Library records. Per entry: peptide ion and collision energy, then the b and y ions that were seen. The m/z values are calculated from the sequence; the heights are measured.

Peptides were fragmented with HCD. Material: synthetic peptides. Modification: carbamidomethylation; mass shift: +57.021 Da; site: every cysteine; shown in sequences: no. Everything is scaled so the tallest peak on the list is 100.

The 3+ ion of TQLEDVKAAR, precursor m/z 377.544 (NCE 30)
175.119 26 y1
223.148 17 y4^2
230.114 37 b2
246.156 16 y2
272.682 69 y5^2
317.193 100 y3
330.195 27 y6^2
343.198 5 b3
394.717 33 y7^2
445.288 78 y4
451.259 52 y8^2
472.240 2 b4
515.288 2 y9^2
544.357 30 y5
659.383 51 y6
788.426 27 y7
901.510 2 y8

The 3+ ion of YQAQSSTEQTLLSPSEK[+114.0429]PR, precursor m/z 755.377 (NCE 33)
175.119 2 y1
272.172 10 y2
292.129 34 b2
363.166 11 b3
414.222 28 y6^2
457.738 7 y7^2
491.225 7 b4
514.310 12 y3
578.257 4 b5
643.352 6 y4
665.289 2 b6
730.384 16 y5
766.337 2 b7
827.437 100 y6
895.379 5 b8
914.469 93 y7
1023.438 4 b9
1027.553 53 y8
1124.485 6 b10
1140.637 14 y9
1237.570 2 b11
1241.685 10 y10
1369.743 3 y11
1498.786 2 y12

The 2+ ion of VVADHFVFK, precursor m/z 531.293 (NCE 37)
147.113 56 y1
199.144 84 b2
270.181 4 b3
294.181 64 y2
335.171 3 b6^2
339.192 19 y5^2
385.208 6 b4
393.250 31 y3
396.706 15 y6^2
432.224 43 y7^2
481.758 27 y8^2
522.267 21 b5
540.318 56 y4
669.336 67 b6
677.377 60 y5
768.404 12 b7
792.404 30 y6
863.441 100 y7
962.509 22 y8

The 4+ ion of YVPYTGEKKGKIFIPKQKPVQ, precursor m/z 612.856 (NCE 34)
147.076 98 y1
236.150 23 y4^2
246.145 6 y2
263.139 35 b2
343.198 27 y3
364.227 6 y6^2
412.753 40 y7^2
469.295 2 y8^2
471.293 15 y4
542.829 19 y9^2
599.351 19 y5
609.040 2 y16^3
642.723 17 y17^3
682.882 12 b12^2
691.930 4 y12^2
697.077 15 y18^3
727.446 12 y6
729.428 54 y19^3
755.977 6 y13^2
820.025 2 y14^2
824.499 100 y7
913.057 4 y16^2
937.583 8 y8
963.580 19 y17^2
989.562 8 b17^2
1045.112 4 y18^2
1084.651 12 y9
1197.735 4 y10

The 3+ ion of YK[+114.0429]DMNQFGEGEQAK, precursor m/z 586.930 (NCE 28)
136.074 12 immonium Y
147.113 9 y1
218.150 4 y2
346.208 3 y3
383.663 13 b5^2
406.208 3 b2
433.206 3 y8^2
447.692 7 b6^2
521.235 9 b3
532.273 27 y5
652.276 7 b4
661.315 14 y6
718.337 100 y7
766.319 15 b5
865.405 31 y8
894.377 27 b6

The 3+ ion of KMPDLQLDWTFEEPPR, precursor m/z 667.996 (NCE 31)
175.119 14 y1
185.116 5 y3^2
260.143 9 b2
272.172 7 y2
357.186 6 b6^2
369.224 100 y3
387.693 6 y6^2
471.242 4 b8^2
472.222 8 b4
498.267 47 y4
585.307 10 b5
614.805 3 b10^2
627.310 75 y5
713.365 14 b6
774.378 96 y6
826.449 7 b7
875.426 54 y7
914.435 1 b15^2
941.476 46 b8
1061.505 14 y8
1127.555 10 b9
1176.532 10 y9
1228.603 10 b10
1289.616 3 y10

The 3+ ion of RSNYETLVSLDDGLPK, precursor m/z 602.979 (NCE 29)
147.113 14 y1
244.140 2 b2
244.166 49 y2
325.648 3 b5^2
357.250 2 y3
358.183 3 b3
376.172 12 b6^2
379.208 3 y7^2
414.271 11 y4
422.724 2 y8^2
432.714 5 b7^2
472.258 4 y9^2
482.248 5 b8^2
521.247 11 b4
525.764 4 b9^2
529.298 9 y5
644.325 39 y6
650.289 23 b5
751.337 68 b6
757.409 29 y7
782.399 3 y14^2
844.441 100 y8
864.421 81 b7
943.509 33 y9
963.489 18 b8
1050.521 6 b9
1056.594 3 y10
1450.681 3 b13

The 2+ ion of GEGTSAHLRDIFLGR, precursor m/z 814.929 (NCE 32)
175.119 50 y1
569.286 10 b11^2
605.377 80 y5
642.820 20 b12^2
699.362 10 b13^2
720.404 20 y6
721.897 100 y13^2
1024.481 50 b10
1454.739 10 b14

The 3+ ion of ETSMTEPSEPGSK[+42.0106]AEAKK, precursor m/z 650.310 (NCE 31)
147.113 4 y1
231.098 10 b2
275.208 2 y2
318.130 4 b3
346.245 4 y3
449.170 2 b4
475.287 2 y4
479.272 35 y9^2
543.793 3 y10^2
546.325 4 y5
587.309 3 y11^2
635.836 100 y12^2
679.260 1 b6
700.357 6 y13^2
716.430 2 y6
750.881 16 y14^2
803.462 2 y7
816.401 6 y15^2
859.917 9 y16^2
957.536 55 y9
1086.579 3 y10
1173.611 5 y11
1270.664 15 y12

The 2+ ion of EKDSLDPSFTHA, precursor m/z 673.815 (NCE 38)
227.114 100 y2
258.145 8 b2
328.162 50 y3
373.172 17 b3
475.230 12 y4
562.262 12 y5
573.288 3 b5
609.293 4 y11^2
659.315 96 y6
688.315 5 b6
774.342 17 y7
887.426 6 y8
974.458 9 y9
1089.485 12 y10

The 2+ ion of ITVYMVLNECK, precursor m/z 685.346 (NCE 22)
147.113 5 y1
215.139 41 b2
307.143 11 y2
314.207 12 b3
436.186 10 y3
447.215 1 y7^2
477.271 13 b4
528.746 7 y8^2
550.229 43 y4
578.280 23 y9^2
608.311 11 b5
628.804 4 y10^2
663.313 48 y5
707.380 16 b6
762.381 47 y6
820.464 9 b7
893.422 68 y7
934.507 2 b8
1056.485 100 y8
1063.549 4 b9
1155.554 65 y9
1223.580 2 b10
1256.601 18 y10